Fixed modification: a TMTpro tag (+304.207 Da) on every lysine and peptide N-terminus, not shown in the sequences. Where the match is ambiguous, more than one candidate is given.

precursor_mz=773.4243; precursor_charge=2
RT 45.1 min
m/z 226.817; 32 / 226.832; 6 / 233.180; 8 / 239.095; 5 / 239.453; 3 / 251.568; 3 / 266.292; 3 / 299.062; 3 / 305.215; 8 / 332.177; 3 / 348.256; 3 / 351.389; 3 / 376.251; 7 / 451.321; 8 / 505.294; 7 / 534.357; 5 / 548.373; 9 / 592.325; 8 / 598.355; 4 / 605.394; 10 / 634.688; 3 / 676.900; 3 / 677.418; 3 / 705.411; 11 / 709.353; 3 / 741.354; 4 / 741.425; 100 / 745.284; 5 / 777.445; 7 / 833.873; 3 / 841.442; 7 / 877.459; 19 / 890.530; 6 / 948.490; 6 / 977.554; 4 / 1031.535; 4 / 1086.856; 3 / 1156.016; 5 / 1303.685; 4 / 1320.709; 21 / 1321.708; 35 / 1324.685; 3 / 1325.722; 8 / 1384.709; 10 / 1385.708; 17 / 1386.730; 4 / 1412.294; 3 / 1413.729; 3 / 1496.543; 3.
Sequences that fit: {"AESIGDAM[Oxidation]K": "confident, 99%"}
Chemical formula: C53[13C]14H114N12[15N]4O22S
Calculated mass: 1544.8365 Da
Precursor error: -1.6 ppm
Matched intensity: 51%
Backbone bonds with an ion: 7 of 8
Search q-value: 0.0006
Fragment assignments:
m/z 226.817; 32 [?] / 226.832; 6 [?] / 233.180; 8 [?] / 239.095; 5 [?] / 239.453; 3 [?] / 251.568; 3 [?] / 266.292; 3 [?] / 299.062; 3 [?] / 305.215; 8 [tag ion] / 332.177; 3 [?] / 348.256; 3 [a1+] / 351.389; 3 [?] / 376.251; 7 [b1+] / 451.321; 8 [y1+] / 505.294; 7 [b2+] / 534.357; 5 [y2-CH4SO+] / 548.373; 9 [?] / 592.325; 8 [b3+] / 598.355; 4 [y2+] / 605.394; 10 [y3-CH4SO+] / 634.688; 3 [?] / 676.900; 3 [?] / 677.418; 3 [a4+] / 705.411; 11 [b4+] / 709.353; 3 [?] / 741.354; 4 [?] / 741.425; 100 [p-CH4SO++] / 745.284; 5 [?] / 777.445; 7 [y5-CH4SO+] / 833.873; 3 [?] / 841.442; 7 [y5+] / 877.459; 19 [b6+] / 890.530; 6 [y6-CH4SO+] / 948.490; 6 [b7+] / 977.554; 4 [y7-CH4SO+] / 1031.535; 4 [b8-CH4SO+] / 1086.856; 3 [?] / 1156.016; 5 [?] / 1303.685; 4 [?] / 1320.709; 21 [?] / 1321.708; 35 [?] / 1324.685; 3 [?] / 1325.722; 8 [?] / 1384.709; 10 [?] / 1385.708; 17 [?] / 1386.730; 4 [?] / 1412.294; 3 [?] / 1413.729; 3 [?] / 1496.543; 3 [?].

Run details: Digestion enzyme: trypsin. Which instrument? Orbitrap Fusion Lumos.